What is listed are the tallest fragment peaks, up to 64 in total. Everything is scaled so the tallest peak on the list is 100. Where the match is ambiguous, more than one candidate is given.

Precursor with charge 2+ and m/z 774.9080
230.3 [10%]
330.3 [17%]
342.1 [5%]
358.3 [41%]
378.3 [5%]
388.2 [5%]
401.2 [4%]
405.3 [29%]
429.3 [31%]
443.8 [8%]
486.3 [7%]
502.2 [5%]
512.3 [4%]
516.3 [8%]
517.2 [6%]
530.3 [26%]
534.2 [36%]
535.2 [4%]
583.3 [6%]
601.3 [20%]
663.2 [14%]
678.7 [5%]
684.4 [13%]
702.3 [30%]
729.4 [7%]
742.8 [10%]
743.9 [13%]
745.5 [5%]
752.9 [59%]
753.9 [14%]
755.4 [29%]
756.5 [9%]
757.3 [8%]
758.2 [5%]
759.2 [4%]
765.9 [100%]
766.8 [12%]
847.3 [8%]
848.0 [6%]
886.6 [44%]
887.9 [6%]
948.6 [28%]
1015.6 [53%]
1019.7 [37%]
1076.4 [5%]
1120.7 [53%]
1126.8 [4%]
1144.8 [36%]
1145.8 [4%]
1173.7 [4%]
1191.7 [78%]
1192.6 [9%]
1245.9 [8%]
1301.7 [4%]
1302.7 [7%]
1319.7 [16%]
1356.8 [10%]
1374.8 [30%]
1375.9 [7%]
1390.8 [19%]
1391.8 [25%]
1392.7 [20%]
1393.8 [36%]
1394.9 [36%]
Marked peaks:
405.3	y3 +TER
534.2	y4 +E
663.2	y5 +E
847.3	y7 +AI
948.6	y8 +T
1019.7	y9 +A
1120.7	y10 +T
1191.7	y11 +A
358.3	b1 +[TMT6plex]-Q
429.3	b2 +A
530.3	b3 +T
601.3	b4 +A
702.3	b5 +T
886.6	b7 +AI
1015.6	b8 +E
1144.8	b9 +E
1245.9	b10 +T
1374.8	b11 +E
388.2	y3-NH3
516.3	y4-H2O
1173.7	y11-H2O
512.3	b3-H2O
583.3	b4-H2O
684.4	b5-H2O
755.4	b6-H2O
1126.8	b9-H2O
1356.8	b11-H2O
330.3	a1
401.2	a2
502.2	a3
745.5	a6
765.9	precursor-H2O++
535.2	y4 13C
1145.8	b9 13C
1192.6	y11 13C
1375.9	b11 13C
Candidates, best first:
#1 [TMT6plex]-QATATAIEETER (confidence 99%)
Matched intensity: 70%; Bonds covered: 10 of 11; Protein match: Guanine deaminase (PAPYR_11697, A0ABQ8U5Z1); Measured neutral mass: 1547.801 Da

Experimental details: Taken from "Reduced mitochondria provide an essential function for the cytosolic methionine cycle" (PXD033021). The analysed material came from Paratrimastix pyriformis. Sample conditions: material: cells; tmt channels: differential centrifugation subcellular fractions (LOPIT). Digestion was done with trypsin. Instrument = Orbitrap Fusion; fragmentation = CID. Low-resolution MS/MS; allow 0.5 m/z on fragment masses.